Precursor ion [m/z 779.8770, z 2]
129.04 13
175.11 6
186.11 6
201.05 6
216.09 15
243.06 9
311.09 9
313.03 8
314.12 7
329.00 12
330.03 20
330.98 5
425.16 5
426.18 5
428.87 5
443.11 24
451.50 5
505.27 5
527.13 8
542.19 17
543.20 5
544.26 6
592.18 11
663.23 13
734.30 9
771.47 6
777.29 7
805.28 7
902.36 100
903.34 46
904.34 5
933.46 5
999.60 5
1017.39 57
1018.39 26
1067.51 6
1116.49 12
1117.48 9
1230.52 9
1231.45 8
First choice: (ac)-ASQNVDPAAASSATAR (confidence 99%)
Modified residues: acetylation on the N-terminus
Chemical formula: C62H103N21O26
Precursor error: +0.7 ppm
Share of listed intensity explained: 79%
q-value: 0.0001
Protein: Ubiquitin-conjugating enzyme E2 C (ube2c.S, Q5I005)
Neutral mass: 1557.739 Da
Fragment annotation:
y1	175.11
b2	201.05
b3-H2O	311.09
b3	329.00
y3-NH3	330.03
b4-H2O	425.16
b4-NH3	426.18
b4	443.11
y10++	451.50
y5	505.27
b5	542.19
b5 13C	543.20
y6	592.18
y7	663.23
y8	734.30
y9	805.28
y10	902.36
y10 13C	903.34
y11	1017.39
y11 13C	1018.39
y12	1116.49
y12 13C	1117.48
y13	1230.52
y13 13C	1231.45

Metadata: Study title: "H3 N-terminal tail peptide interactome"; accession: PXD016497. This one is from Xenopus laevis. Sample conditions: material: egg extract; extract: biotinylated H3.3 N-terminal tail peptide pull-down, streptavidin beads. Proteins were digested with trypsin. Tandem mass spectra were obtained on Orbitrap Fusion by means of HCD fragmentation. MS2 resolution: low (0.5 m/z tolerance).